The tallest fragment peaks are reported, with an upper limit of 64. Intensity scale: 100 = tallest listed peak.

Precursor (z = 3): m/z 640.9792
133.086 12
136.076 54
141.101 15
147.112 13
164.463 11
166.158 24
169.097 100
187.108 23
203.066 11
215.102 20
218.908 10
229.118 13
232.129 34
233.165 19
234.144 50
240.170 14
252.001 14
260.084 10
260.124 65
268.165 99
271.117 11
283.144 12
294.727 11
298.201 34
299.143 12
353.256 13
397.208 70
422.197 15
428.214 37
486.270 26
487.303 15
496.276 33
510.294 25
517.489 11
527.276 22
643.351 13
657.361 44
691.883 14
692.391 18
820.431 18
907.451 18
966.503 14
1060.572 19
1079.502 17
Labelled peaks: int. PA = 169.10, int. PAV = 268.17, y3 = 397.21, b2 = 260.12, immonium Y = 136.08, y2 = 234.14, y5 = 657.36, b4 = 428.21, a2 = 232.13, int. PAVLD = 496.28, y4 = 510.29, b5 = 527.28, y6 = 820.43, y7 = 907.45, y9 = 1079.50, int. PA-CO = 141.10, y1 = 147.11, int. LD = 229.12, int. DS = 203.07
Top candidate: (cam)-TTPAVLDSDGSYFLYSK
Match probability: 70%
Other candidates: something else [30%]
Neutral mass: 1919.916 Da

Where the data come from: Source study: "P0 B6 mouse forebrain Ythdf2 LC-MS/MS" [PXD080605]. Recorded for this sample: organism: Mus musculus; strain: C57BL/6; material: forebrain; time: postnatal day 0; genotype: wild type; treatment: IgG control pull-down; extract: co-immunoprecipitation, in-gel digest. Cleaved with trypsin. These are HCD spectra acquired on Q Exactive Plus.